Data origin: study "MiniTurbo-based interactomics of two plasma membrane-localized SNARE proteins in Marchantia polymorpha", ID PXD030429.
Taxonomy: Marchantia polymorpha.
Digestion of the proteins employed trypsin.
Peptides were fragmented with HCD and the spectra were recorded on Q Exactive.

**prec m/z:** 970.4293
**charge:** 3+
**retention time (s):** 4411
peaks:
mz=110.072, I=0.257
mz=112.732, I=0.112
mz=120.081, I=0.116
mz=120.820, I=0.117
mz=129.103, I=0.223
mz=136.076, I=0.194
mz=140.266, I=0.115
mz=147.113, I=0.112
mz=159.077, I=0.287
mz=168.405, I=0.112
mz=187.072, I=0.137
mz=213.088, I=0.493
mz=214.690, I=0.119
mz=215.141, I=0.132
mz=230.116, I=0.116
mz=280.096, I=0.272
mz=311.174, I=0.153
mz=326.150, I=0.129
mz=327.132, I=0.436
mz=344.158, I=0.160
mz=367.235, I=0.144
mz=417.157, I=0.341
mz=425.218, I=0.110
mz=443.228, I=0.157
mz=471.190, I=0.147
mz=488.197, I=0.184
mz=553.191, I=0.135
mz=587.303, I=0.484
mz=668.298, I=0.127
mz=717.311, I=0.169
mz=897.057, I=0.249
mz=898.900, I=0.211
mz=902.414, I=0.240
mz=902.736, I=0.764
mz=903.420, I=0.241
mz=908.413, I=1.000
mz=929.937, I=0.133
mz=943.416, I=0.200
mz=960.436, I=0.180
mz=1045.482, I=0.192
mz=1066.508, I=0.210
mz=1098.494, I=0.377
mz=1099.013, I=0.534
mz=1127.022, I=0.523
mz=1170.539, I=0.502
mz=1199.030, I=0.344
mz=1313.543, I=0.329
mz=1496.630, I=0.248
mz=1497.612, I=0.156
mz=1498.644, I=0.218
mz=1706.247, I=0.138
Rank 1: DAPDNGSGPSQSSLYVRDEGLEFAHNM(+15.99), good
Modified residues: oxidation on M27
Monoisotopic mass: 2908.2570 Da
Error: +3.1 ppm
Bonds covered: 10 of 26
Ions assigned: 1127.022 y20^2 | 1170.539 y21^2 | 327.132 internal PDN | 1098.494 y19^2 | 1199.030 y22^2 | 417.157 y3 | 1313.543 b14 | 159.077 a2 | 280.096 y2 | 110.072 imm H | 898.900 y15^2 | 1066.508 y19-CH4SO^2 | 136.076 imm Y | 488.197 y4 | 187.072 b2 | 553.191 b6-NH3 | 120.081 imm F